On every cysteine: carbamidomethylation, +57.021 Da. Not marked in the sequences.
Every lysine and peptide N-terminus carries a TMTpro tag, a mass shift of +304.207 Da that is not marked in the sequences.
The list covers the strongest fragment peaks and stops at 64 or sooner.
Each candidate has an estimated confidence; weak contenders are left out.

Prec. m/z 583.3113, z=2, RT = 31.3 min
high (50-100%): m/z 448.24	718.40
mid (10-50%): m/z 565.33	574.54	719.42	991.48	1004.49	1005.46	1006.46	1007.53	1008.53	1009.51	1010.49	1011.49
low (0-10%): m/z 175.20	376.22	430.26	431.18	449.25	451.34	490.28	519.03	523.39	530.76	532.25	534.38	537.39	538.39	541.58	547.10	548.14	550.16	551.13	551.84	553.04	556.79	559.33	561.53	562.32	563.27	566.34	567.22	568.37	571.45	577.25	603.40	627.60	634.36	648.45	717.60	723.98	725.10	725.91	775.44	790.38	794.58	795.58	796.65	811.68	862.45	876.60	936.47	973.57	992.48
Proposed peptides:
* ANLDGSER [firm]
Formula: C41[13C]7H81N13[15N]2O18
Precursor error: +1.8 ppm
Share of listed intensity explained: 51%
Bonds covered: 7 of 7
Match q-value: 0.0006
Organism: Rattus norvegicus
Stretches of unproven order: none
Fragment annotation: 175.20 -> y1, 376.22 -> b1, 430.26 -> y4-H2O, 431.18 -> y4-NH3, 448.24 -> y4, 449.25 -> y4 iso1, 490.28 -> b2, 574.54 -> p-H2O^2, 603.40 -> b3, 718.40 -> b4, 719.42 -> b4 iso1, 775.44 -> b5, 790.38 -> y7, 862.45 -> b6, 973.57 -> b7-H2O, 991.48 -> b7, 992.48 -> b7 iso1

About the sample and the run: The biological source of the sample is Rattus norvegicus. The sample: strain: Sprague Dawley; material: supraoptic nucleus (neuronal cell bodies); group: treatments mixed within TMT plex: control and 48 h water deprivation; fraction: 13. Protein digestion was performed with trypsin. Spectra from Orbitrap Fusion Lumos, fragmentation method CID. Fragment m/z values are accurate only to about 0.5.